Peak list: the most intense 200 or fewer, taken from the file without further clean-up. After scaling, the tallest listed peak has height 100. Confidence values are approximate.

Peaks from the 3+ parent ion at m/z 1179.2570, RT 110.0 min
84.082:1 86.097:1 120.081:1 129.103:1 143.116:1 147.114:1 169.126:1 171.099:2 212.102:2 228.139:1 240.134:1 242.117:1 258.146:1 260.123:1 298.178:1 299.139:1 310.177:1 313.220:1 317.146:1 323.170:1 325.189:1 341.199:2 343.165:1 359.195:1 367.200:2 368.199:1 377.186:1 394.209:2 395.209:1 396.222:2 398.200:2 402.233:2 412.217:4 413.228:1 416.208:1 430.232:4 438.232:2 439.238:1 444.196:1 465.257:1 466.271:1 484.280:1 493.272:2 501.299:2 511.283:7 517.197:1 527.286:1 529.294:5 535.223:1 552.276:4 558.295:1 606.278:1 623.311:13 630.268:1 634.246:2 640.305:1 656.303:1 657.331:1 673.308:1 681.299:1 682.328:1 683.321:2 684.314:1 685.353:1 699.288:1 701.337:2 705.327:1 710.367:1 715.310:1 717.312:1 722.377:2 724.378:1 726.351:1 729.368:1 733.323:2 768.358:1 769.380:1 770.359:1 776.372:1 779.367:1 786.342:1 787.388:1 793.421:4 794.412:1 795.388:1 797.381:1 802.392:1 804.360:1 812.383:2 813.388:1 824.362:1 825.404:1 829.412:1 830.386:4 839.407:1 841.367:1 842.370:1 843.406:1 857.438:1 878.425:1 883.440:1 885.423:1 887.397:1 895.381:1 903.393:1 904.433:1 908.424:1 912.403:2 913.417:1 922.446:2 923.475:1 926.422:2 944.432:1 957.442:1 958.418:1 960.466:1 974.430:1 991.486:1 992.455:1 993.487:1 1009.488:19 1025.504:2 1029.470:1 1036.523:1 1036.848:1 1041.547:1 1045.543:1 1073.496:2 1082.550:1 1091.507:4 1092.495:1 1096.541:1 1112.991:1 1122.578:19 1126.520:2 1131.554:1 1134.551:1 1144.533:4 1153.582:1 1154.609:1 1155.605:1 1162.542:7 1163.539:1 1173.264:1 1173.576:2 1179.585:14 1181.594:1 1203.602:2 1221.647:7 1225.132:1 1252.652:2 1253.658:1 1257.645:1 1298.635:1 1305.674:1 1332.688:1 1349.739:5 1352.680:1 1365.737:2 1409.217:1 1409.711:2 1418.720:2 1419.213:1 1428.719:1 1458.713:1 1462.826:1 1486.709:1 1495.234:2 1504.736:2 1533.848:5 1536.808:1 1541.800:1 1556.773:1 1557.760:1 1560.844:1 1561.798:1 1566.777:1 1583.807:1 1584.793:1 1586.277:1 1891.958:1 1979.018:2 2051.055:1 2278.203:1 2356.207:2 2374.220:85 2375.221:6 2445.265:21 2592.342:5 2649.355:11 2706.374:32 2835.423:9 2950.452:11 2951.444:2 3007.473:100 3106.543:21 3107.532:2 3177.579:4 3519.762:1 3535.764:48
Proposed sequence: GLSTAVGDEGGFAPNLASNEDALKVISEAVANAGYK, probability 99%
PTMs: none
Intensity explained: 80%
Bond coverage: 29 of 35
Source protein: Enolase (eno, Q3KH92)
Protein positions: 201-236
Organism: Pseudomonas fluorescens
Precursor neutral mass: 3534.749 Da
Stretches of unproven order: G1-S3, P14-L16, N19-D21
Peak identities:
86.097: imm L/I
120.081: imm F
129.103: y1-H2O+
143.116: a2+
147.114: y1+
212.102: PN internal
240.134: b3-H2O+
258.146: b3+
260.123: STA internal
310.177: y2+
325.189: PNL internal
359.195: b4+
367.200: y3+
396.222: APNL internal
402.233: a5+
412.217: b5-H2O+
430.232: b5+
438.232: y4+
439.238: y4+ M+1
511.283: b6-H2O+
529.294: b6+
552.276: y5+
606.278: y6-NH3+
623.311: y6+
701.337: b8+
722.377: y7+
793.421: y8+
802.392: a9+
812.383: b9-H2O+
813.388: b9-H2O+ M+1
830.386: b9+
887.397: b10+
922.446: y9+
926.422: b11-H2O+
944.432: b11+
991.486: y10-H2O+
992.455: y10-NH3+
1009.488: y10+
1073.496: b12-H2O+
1091.507: b12+
1122.578: y11+
1144.533: b13-H2O+
1162.542: b13+
1163.539: b13+ M+1
1173.264: prec-H2O+++
1173.576: prec-NH3+++
1221.647: y12+
1298.635: b27-H2O++
1349.739: y13+
1409.217: y28-H2O++
1409.711: y28-H2O++ M+1
1458.713: a16+
1462.826: y14+
1486.709: b16+
1495.234: y30-H2O++
1533.848: y15+
1557.760: b17+
1891.958: y18+
1979.018: y19+
2356.207: y23-H2O+
2374.220: y23+
2375.221: y23+ M+1
2445.265: y24+
2592.342: y25+
2649.355: y26+
2706.374: y27+
2835.423: y28+
2950.452: y29+
2951.444: y29+ M+1
3007.473: y30+
3106.543: y31+
3107.532: y31+ M+1
3177.579: y32+
3535.764: prec+

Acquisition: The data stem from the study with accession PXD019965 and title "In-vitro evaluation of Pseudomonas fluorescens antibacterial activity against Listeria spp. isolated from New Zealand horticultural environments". The sample derives from Pseudomonas fluorescens. Conditions of this sample: material: cells; medium: BHI broth; time: 24 h growth; extract: whole-cell lysate, tryptic digest. Cleavage enzyme: trypsin. Tandem mass spectra were obtained on TripleTOF 6600.